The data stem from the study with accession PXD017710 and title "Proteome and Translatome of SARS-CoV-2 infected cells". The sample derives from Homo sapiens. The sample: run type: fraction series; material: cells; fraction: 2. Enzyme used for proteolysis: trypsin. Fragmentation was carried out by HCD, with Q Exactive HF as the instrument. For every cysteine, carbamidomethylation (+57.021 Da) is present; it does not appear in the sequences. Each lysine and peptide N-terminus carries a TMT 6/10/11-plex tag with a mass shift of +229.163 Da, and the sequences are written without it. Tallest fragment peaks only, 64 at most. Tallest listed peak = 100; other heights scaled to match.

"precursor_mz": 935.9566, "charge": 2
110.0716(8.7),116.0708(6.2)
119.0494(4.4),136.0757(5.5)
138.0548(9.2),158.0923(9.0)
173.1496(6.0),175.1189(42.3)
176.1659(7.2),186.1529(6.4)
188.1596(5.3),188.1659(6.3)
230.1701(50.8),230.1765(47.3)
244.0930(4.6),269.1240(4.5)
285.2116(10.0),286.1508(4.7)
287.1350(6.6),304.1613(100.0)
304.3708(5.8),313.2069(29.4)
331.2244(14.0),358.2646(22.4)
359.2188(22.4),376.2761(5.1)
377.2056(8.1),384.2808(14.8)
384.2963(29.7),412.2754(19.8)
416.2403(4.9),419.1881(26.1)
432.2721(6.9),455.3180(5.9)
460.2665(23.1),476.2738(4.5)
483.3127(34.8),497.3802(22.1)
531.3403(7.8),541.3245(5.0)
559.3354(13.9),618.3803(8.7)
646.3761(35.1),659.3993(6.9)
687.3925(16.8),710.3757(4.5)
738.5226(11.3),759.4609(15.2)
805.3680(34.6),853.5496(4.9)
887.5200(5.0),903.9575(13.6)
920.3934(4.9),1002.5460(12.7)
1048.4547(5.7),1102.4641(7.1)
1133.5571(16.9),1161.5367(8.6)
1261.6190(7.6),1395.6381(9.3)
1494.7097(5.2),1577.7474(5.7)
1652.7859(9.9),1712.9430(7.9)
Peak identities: 175.1189 y1; 304.1613 y2; 419.1881 y3; 805.3680 y7; 920.3934 y8; 1048.4547 y9; 1161.5367 y10; 1395.6381 y12; 1494.7097 y13; 377.2056 b1; 476.2738 b2; 710.3757 b4; 158.0923 y1-NH3; 286.1508 y2-H2O; 287.1350 y2-NH3; 412.2754 b2-CH4SO; 483.3127 b3-CH4SO; 646.3761 b4-CH4SO; 759.4609 b5-CH4SO; 887.5200 b6-CH4SO; 1002.5460 b7-CH4SO; 903.9575 precursor-CH4SO 2+; 136.0757 immonium Y; 230.1701 intact tag
First choice: M[Oxidation]VAYLQDSALDDER (0.99)
Formula: C76[13C]4H128N19[15N]O29S; Explained intensity: 50%; Precursor neutral mass: 1869.899 Da; Residues the ladder does not order: A3-Y4, S8-D11